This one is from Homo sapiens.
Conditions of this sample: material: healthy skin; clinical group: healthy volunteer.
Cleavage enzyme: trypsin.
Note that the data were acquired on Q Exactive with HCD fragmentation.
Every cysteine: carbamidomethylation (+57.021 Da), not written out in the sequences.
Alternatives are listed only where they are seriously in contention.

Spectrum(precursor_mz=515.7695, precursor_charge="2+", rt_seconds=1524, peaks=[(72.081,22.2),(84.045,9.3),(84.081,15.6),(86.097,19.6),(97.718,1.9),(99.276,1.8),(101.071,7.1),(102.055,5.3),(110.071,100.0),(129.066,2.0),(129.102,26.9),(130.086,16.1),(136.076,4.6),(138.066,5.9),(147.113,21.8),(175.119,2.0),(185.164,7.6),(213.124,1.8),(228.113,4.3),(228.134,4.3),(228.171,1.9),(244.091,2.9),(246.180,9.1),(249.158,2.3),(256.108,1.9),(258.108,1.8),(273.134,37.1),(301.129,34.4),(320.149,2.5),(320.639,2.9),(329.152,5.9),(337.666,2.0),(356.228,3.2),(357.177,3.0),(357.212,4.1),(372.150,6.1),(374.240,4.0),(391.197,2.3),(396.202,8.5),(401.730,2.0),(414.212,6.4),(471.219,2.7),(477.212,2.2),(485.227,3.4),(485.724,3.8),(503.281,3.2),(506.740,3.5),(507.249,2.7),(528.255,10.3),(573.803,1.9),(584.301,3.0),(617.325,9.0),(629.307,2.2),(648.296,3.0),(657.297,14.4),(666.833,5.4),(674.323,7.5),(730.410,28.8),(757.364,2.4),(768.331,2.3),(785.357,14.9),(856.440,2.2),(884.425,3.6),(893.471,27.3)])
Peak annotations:
| m/z | ion |
|---|---|
| 110.071 | imm. H |
| 273.134 | a2 |
| 301.129 | b2 |
| 730.410 | y6 |
| 893.471 | y7 |
| 129.102 | y1-H2O |
| 72.081 | imm. V |
| 147.113 | y1 |
| 86.097 | imm. L/I |
| 130.086 | y1-NH3 |
| 84.081 | imm. K-NH3 |
| 785.357 | b6 |
| 657.297 | b5 |
| 528.255 | b4 |
| 84.045 | imm. E-H2O |
| 246.180 | y2 |
| 617.325 | y5 |
| 396.202 | b3-H2O |
| 101.071 | imm. Q |
| 414.212 | b3 |
| 372.150 | int. NEQ |
| 329.152 | b5^2+ |
| 102.055 | imm. E |
| 136.076 | imm. Y |
| 228.134 | int. LN |
| 357.212 | y3-NH3 |
| 374.240 | y3 |
| 884.425 | b7 |
| 503.281 | y4 |
| 356.228 | y3-H2O |
| 357.177 | int. LNE |
| 320.639 | b5-NH3^2+ |
| 244.091 | int. NE |
| 471.219 | int. NEQV |
| 320.149 | b5-H2O^2+ |
| 757.364 | a6 |
| 768.331 | b6-NH3 |
| 391.197 | int. YLN |
| 629.307 | a5 |
| 228.171 | y2-H2O |
| 258.108 | int. EQ |
Assignment: HYLNEQVK, probability 99%
Molecular formula: C46H71N13O14; Monoisotopic mass: 1029.5243 Da; Mass error: +0.1 ppm; Share of listed intensity explained: 87%; Bonds covered: 7 of 7; Neutral mass: 1029.524 Da; Peptide ends: one end was not made by the enzyme; Order taken from the database: none